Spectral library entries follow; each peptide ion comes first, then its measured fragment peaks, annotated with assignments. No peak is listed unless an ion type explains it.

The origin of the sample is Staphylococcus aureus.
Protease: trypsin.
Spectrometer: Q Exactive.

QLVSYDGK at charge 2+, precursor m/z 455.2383
mass_to_charge: 129.102, intensity: 180, id: y1-18; mass_to_charge: 130.086, intensity: 55, id: y1-17; mass_to_charge: 136.076, intensity: 83, id: Y immonium;
mass_to_charge: 147.112, intensity: 103, id: y1; mass_to_charge: 186.124, intensity: 83, id: y2-18; mass_to_charge: 204.134, intensity: 625, id: y2;
mass_to_charge: 214.155, intensity: 183, id: a2; mass_to_charge: 223.107, intensity: 67, id: internal SY-28; mass_to_charge: 224.139, intensity: 229, id: b2-18;
mass_to_charge: 242.150, intensity: 57, id: b2; mass_to_charge: 251.102, intensity: 49, id: internal SY; mass_to_charge: 301.149, intensity: 54, id: y3-18;
mass_to_charge: 319.161, intensity: 356, id: y3; mass_to_charge: 323.207, intensity: 99, id: b3-18; mass_to_charge: 366.129, intensity: 37, id: internal SYD;
mass_to_charge: 410.238, intensity: 48, id: b4-18; mass_to_charge: 464.213, intensity: 52, id: y4-18; mass_to_charge: 482.225, intensity: 236, id: y4;
mass_to_charge: 551.245, intensity: 54, id: y5-18; mass_to_charge: 569.256, intensity: 999, id: y5; mass_to_charge: 573.301, intensity: 47, id: b5-18;
mass_to_charge: 650.314, intensity: 76, id: y6-18; mass_to_charge: 668.323, intensity: 626, id: y6; mass_to_charge: 688.329, intensity: 207, id: b6-18;
mass_to_charge: 745.344, intensity: 54, id: b7-18; mass_to_charge: 781.411, intensity: 56, id: y7
Estimated probability: 0.99